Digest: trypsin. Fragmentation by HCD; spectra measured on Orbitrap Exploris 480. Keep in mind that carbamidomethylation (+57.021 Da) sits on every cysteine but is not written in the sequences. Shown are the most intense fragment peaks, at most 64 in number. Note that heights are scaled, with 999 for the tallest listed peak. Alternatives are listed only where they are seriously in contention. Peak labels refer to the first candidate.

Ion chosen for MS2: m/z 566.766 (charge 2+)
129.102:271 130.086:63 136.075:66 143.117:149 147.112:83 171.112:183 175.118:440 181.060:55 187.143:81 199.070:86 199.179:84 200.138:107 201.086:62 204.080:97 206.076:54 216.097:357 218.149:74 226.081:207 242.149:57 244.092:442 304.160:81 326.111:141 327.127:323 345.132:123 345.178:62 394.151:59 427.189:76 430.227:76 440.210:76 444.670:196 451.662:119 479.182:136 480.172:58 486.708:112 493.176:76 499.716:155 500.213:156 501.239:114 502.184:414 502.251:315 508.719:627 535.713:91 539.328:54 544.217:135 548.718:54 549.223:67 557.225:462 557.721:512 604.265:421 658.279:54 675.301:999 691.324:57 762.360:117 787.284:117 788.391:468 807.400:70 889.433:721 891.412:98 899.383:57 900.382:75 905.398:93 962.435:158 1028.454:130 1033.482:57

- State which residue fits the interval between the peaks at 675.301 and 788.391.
  Peak-to-peak difference 113.090; matches leucine or isoleucine (L/I), residue mass 113.084.

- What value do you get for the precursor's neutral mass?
  Multiplying (m/z − 1.00728) by 2 gives a neutral mass of 1131.517 Da.

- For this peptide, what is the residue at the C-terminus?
  R = arginine.

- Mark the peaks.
  175.12	y1 +R
304.16	y2 +E
604.27	y5 +GNE
675.30	y6 +A
788.39	y7 +I
889.43	y8 +T
244.09	b2 +NE
658.28	y6-NH3
226.08	b2-H2O
327.13	b3-H2O
440.21	b4-H2O
216.10	a2
242.15	internal IAG

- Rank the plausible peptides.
  NETIAGNEER - confident, 99%

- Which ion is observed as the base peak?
  That peak, m/z 675.301, is y6: the last 6 residues (AGNEER), charge 1+.

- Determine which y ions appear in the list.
  y1, y2, y5, y6, y7 and y8.

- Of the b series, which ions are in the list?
  b2.

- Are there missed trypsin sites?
  Missed cleavages: none.